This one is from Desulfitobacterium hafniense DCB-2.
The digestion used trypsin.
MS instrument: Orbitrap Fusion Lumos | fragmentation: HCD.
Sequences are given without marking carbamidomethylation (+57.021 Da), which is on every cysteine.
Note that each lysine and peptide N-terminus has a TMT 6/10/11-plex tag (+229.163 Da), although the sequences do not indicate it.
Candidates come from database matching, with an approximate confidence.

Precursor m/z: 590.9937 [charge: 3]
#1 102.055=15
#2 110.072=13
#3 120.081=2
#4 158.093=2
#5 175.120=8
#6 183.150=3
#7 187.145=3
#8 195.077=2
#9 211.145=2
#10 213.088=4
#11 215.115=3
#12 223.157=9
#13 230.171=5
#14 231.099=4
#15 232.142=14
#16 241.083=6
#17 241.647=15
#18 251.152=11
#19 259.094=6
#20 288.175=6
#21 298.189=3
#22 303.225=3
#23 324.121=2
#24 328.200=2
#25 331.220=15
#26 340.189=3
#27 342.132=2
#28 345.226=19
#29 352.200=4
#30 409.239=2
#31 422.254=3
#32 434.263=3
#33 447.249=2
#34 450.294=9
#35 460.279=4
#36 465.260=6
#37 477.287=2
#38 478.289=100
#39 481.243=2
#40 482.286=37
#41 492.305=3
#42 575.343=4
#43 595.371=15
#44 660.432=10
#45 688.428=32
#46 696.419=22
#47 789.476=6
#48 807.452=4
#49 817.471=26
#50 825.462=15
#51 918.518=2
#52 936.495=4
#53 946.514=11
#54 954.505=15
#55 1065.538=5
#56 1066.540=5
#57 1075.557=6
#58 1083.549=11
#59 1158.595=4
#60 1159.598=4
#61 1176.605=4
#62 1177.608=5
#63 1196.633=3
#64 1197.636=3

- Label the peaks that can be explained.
  175.12 is y1, 232.14 is y2, 345.23 is y3, 482.29 is y4, 241.65 is y4++, 595.37 is y5, 298.19 is y5++, 696.42 is y6, 825.46 is y7, 954.51 is y8, 1083.55 is y9, 1196.63 is y10, 331.22 is b1, 478.29 is b2, 575.34 is b3, 688.43 is b4, 817.47 is b5, 946.51 is b6, 1075.56 is b7, 1176.61 is b8, 158.09 is y1-NH3, 215.12 is y2-NH3, 328.20 is y3-NH3, 465.26 is y4-NH3, 807.45 is y7-H2O, 936.50 is y8-H2O, 1065.54 is y9-H2O, 460.28 is b2-H2O, 1158.60 is b8-H2O, 303.23 is a1, 450.29 is a2, 660.43 is a4, 789.48 is a5, 918.52 is a6, 183.15 is PL-CO internal, 211.15 is PL internal, 213.09 is ET-H2O internal, 223.16 is IH-CO internal, 231.10 is ET internal, 241.08 is EE-H2O internal, 251.15 is IH internal, 259.09 is EE internal, 340.19 is PLE internal, 352.20 is TIH internal, 481.24 is ETIH internal, 102.06 is imm E, 110.07 is imm H, 120.08 is imm F, 230.17 is tag ion, 1066.54 is y9-H2O M+1, 1159.60 is b8-H2O M+1, 1177.61 is b8 M+1, 1197.64 is y10 M+1

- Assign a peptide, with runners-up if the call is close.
  #1 TFPLEEETIHIGR | 99%

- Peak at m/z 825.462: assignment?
  What appears at m/z 825.462 is y7, namely the last 7 residues (ETIHIGR), charge 1+.

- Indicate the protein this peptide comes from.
  FHA domain containing protein (Dhaf_3849, B8FS77), residues 187 to 199.

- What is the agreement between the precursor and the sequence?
  Error +4.4 ppm vs. calculated m/z 590.9911.